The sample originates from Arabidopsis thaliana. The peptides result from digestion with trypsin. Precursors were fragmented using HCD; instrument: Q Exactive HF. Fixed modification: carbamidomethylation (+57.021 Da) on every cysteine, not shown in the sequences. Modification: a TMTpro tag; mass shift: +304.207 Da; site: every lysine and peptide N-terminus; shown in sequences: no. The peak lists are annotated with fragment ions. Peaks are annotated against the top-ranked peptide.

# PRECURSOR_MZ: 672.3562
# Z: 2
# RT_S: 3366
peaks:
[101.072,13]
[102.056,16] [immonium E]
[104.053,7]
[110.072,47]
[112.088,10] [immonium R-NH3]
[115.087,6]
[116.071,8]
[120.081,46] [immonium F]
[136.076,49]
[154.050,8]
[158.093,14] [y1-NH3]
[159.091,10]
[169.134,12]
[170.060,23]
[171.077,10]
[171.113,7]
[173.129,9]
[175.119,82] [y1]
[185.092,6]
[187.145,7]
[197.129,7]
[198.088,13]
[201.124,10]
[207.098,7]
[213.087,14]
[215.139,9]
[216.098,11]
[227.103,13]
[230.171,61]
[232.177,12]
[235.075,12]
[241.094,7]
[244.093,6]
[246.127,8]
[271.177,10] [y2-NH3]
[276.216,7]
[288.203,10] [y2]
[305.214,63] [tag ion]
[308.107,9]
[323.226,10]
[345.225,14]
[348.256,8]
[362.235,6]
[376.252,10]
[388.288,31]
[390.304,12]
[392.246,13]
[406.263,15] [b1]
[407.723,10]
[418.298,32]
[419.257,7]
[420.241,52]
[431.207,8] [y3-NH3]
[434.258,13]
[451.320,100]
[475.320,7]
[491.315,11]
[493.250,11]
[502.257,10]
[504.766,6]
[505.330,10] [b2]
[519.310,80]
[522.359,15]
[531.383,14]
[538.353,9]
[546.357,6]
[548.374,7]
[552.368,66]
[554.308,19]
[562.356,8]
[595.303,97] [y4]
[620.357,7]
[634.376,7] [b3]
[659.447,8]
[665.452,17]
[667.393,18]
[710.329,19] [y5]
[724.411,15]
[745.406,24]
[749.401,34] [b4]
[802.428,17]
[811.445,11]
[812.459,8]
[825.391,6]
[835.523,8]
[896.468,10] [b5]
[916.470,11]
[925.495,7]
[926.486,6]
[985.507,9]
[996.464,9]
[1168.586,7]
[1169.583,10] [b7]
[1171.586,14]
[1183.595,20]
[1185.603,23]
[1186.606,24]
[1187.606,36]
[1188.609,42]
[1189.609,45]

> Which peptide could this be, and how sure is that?
TVEDFCIR, 90%
Probable second peptide in the scan: DVPEGNSLSM(ox)ITK (3+, m/z 672.37): y1 451.320, b2 519.310, y2 552.368, y3 665.452, b4 745.406, b5 802.428, b6 916.470